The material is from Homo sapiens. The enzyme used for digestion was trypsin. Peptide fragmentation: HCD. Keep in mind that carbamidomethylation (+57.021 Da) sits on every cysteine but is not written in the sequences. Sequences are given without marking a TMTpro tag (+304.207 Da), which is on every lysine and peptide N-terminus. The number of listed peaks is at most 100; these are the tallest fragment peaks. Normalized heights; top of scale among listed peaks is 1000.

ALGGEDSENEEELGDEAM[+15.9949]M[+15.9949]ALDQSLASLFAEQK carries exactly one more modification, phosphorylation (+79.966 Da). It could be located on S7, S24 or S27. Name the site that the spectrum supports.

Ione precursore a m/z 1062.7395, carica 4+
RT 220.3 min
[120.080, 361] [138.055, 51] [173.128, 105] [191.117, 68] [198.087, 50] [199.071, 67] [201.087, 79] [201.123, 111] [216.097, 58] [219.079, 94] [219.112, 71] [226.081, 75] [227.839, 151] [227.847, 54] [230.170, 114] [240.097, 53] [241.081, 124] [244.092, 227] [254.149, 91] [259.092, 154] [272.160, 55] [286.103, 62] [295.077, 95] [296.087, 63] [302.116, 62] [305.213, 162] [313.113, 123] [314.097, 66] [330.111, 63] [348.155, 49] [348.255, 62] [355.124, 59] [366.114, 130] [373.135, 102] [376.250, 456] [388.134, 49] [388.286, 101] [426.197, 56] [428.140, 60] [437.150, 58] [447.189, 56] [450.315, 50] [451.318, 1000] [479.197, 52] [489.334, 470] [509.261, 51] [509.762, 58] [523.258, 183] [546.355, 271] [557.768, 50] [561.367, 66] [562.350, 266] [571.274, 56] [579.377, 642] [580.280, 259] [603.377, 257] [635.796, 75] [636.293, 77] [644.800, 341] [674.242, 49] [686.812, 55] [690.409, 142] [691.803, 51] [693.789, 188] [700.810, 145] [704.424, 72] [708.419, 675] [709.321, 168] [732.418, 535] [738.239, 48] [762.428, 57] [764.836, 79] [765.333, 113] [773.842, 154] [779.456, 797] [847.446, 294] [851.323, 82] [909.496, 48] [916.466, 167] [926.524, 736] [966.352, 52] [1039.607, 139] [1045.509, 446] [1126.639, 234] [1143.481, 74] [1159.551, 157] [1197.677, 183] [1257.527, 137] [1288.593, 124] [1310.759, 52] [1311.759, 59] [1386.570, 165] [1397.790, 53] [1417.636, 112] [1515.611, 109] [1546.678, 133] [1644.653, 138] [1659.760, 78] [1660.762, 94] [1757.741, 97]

S7 is the modified position, so the peptide reads ALGGEDS[+79.9663]ENEEELGDEAM[+15.9949]M[+15.9949]ALDQSLASLFAEQK. Ion evidence (b(9) at 1257.527, b(10) at 1386.570 and b(12) at 1644.653) fits S7, not S24. Localization to S7 is in line with y(7) at 1126.639, y(8) at 1197.677 and b(10) at 1386.570; localization to S27 is not.

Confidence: 99%
Marked peaks: y(1) = 451.318 | y(4) = 779.456 | y(5) = 926.524 | y(3) = 708.419 | y(2) = 579.377 | b(5) = 732.418 | b(2) = 489.334 | b(1) = 376.250 | b(8)-H3PO4 = 1045.509 | Imm-F = 120.080 | b(6) = 847.446 | b(3) = 546.355 | y(2)-NH3 = 562.350 | b(4) = 603.377 | y(7) = 1126.639 | int(EN) = 244.092 | y(8) = 1197.677 | b(7)-H3PO4 = 916.466 | b(10) = 1386.570 | intact tag = 305.213 | b(9)-H3PO4 = 1159.551 | int(EE) = 259.092 | y(3)-H2O = 690.409 | y(6) = 1039.607 | b(12) = 1644.653 | b(9) = 1257.527 | b(12)-H3PO4 = 1546.678 | int(AM[+15.9949]M[+15.9949]) = 366.114 | int(EE-H2O) = 241.081 | b(10)-H3PO4 = 1288.593 | b(11)-H3PO4 = 1417.636 | int(SL) = 201.123 | b(11) = 1515.611 | int(SL-CO) = 173.128 | int(ENE) = 373.135 | b(13) = 1757.741 | int(M[+15.9949]M[+15.9949]) = 295.077 | int(AM[+15.9949]) = 219.079 | b(13)-H3PO4+i = 1660.762 | int(SLA-H2O) = 254.149 | int(EA) = 201.087 | b(13)-H3PO4 = 1659.760 | int(EN-H2O) = 226.081 | b(8) = 1143.481 | a(5) = 704.424 | int(FA) = 219.112 | int(FA-CO) = 191.117 | y(2)-H2O = 561.367 | a(1) = 348.255 | int(ENE-H2O) = 355.124 | y(9)+i = 1311.759 | int(QS) = 216.097 | int(AM[+15.9949]M[+15.9949]A) = 437.150 | y(4)-NH3 = 762.428 | int(M[+15.9949]ALD) = 447.189 | int(SLA) = 272.160 | y(10) = 1397.790 | int(M[+15.9949]M[+15.9949]AL) = 479.197 | y(9) = 1310.759 | int(QS-H2O) = 198.087 | int(FAE) = 348.155 | int(EEE) = 388.134 | y(5)-NH3 = 909.496